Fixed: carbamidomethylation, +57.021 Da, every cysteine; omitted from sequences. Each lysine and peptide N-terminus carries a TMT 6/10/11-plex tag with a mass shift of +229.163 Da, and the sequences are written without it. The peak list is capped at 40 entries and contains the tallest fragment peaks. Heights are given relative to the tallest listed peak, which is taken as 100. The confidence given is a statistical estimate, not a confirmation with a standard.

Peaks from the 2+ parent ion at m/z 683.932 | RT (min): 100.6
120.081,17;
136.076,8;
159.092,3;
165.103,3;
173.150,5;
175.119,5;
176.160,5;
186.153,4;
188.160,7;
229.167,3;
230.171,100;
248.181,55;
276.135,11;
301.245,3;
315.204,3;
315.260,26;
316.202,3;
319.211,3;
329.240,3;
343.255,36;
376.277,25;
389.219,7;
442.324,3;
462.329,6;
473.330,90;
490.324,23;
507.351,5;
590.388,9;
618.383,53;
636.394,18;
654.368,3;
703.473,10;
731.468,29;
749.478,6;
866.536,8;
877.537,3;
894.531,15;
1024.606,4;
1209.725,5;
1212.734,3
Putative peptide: LFQLYPK (0.99)
Monoisotopic mass: 1365.8426 Da; Bonds covered: 6 of 6; Source protein: Large ribosomal subunit protein mL41 (Mrpl41, Q9CQN7); Location: 125-131; Taxon: Mus musculus; Measured neutral mass: 1365.849 Da
Annotation: imm F (120.081); imm Y (136.076); tag ion (230.171); internal FQ (276.135); a1+ (315.260); b1+ (343.255); y1+ (376.277); internal FQL (389.219); a2+ (462.329); y2+ (473.330); b2+ (490.324); a3+ (590.388); b3+ (618.383); y3+ (636.394); a4+ (703.473); b4+ (731.468); y4+ (749.478); a5+ (866.536); y5+ (877.537); b5+ (894.531); y6+ (1024.606)

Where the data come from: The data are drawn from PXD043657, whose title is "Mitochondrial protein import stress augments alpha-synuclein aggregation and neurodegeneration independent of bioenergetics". In terms of species, the sample is from Mus musculus. Sample details: material: spinal cord, Triton X-100 insoluble fraction; extract: 0.5% Triton X-100 insoluble fraction. Digestion enzyme: trypsin. Run on Orbitrap Fusion Lumos.